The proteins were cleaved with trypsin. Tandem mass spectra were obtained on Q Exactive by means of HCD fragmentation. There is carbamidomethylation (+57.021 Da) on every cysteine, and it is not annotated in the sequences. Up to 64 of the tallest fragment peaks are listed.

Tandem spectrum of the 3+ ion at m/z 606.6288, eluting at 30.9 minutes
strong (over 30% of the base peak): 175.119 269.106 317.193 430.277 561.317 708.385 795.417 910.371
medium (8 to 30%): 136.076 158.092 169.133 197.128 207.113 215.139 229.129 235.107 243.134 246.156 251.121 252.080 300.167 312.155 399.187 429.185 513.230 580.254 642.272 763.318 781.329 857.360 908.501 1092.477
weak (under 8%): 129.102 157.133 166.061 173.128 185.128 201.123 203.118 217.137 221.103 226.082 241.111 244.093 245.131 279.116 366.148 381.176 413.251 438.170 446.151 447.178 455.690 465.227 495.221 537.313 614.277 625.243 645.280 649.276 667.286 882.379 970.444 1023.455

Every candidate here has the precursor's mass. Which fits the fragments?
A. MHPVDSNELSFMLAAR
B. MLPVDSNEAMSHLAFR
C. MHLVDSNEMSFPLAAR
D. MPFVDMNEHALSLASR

MHPVDSNELSFMLAAR, candidate A.

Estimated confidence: 99%
Peak identities: y7 at 795.417, y4 at 430.277, y5 at 561.317, b2 at 269.106, y6 at 708.385, b8 at 910.371, y1 at 175.119, y3 at 317.193, int PVDSNE at 642.272, int EL at 243.134, int SF-28 at 207.113, int PVD at 312.155, y8 at 908.501, int EL-28 at 215.139, b7 at 781.329, int SF at 235.107, int PV-28 at 169.133, y2 at 246.156, b10-18 at 1092.477, int PVDSN at 513.230, int PV at 197.128, b5 at 580.254, int FM-28 at 251.121, y2-17 at 229.129, b7-18 at 763.318, y1-17 at 158.092, y3-17 at 300.167, int PVDS at 399.187, int SFM at 366.148, b6 at 667.286, b4 at 465.227, int ML-28 at 217.137, a8 at 882.379, a2 at 241.111, b6-18 at 649.276, int FM at 279.116, int LS at 201.123, b8^2 at 455.690, int LA at 185.128, int DSNE at 446.151, y4-17 at 413.251, b8-17^2 at 447.178, int ML at 245.131, int NE at 244.093, int LS-28 at 173.128, int LA-28 at 157.133, b9 at 1023.455, int NE-18 at 226.082